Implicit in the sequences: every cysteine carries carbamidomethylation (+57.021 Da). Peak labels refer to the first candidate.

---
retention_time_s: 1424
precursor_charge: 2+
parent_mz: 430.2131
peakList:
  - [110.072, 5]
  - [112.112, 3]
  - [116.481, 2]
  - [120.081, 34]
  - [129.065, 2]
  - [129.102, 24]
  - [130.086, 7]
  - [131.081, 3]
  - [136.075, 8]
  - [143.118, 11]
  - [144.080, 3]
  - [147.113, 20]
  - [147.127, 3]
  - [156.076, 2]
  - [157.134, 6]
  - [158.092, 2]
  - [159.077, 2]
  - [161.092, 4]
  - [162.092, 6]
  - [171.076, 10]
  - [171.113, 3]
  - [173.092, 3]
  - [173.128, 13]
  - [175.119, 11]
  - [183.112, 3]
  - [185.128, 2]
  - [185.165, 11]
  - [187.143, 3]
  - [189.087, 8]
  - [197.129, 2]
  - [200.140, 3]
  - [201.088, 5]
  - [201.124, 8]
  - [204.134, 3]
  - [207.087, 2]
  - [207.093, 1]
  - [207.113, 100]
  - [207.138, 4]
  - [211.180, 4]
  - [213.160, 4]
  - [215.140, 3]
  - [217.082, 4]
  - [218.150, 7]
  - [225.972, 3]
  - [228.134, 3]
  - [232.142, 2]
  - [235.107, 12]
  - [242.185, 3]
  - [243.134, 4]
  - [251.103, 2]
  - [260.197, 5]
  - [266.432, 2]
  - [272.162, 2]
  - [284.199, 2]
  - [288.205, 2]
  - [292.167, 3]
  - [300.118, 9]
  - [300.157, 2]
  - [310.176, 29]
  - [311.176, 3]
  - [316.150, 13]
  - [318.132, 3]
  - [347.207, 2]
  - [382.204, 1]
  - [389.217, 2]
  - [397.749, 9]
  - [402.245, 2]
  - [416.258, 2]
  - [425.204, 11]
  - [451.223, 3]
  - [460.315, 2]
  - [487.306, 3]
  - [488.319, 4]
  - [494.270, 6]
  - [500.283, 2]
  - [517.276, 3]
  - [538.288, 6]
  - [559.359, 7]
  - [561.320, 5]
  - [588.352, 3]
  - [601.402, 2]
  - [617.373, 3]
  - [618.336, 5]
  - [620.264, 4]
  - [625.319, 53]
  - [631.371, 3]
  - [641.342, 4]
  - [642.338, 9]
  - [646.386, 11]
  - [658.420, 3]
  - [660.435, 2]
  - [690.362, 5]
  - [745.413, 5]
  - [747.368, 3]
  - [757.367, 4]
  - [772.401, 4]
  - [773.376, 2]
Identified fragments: y1 +K at 147.113, y2 +Y at 310.176, y3 +D at 425.204, y4 +I at 538.288, y5 +S at 625.319, b2 +SF at 235.107, y1-H2O at 129.102, y1-NH3 at 130.086, y2-H2O at 292.167, a2 at 207.113, int(SI-CO) at 173.128, int(SI-H2O) at 183.112, int(SI) at 201.124, int(SID) at 316.150, imm. F at 120.081, imm. Y at 136.075
Top candidate: SFSIDYK
Certainty: 99%
Modifications: none
Chemical formula: C40H58N8O13
Theoretical neutral mass: 858.4123 Da
Order taken from the database: S1-F2

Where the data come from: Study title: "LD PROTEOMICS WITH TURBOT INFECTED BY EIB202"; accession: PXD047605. The material is from Scophthalmus maximus. Protein cleavage by trypsin. Peptides were fragmented with HCD and the spectra were recorded on Q Exactive HF.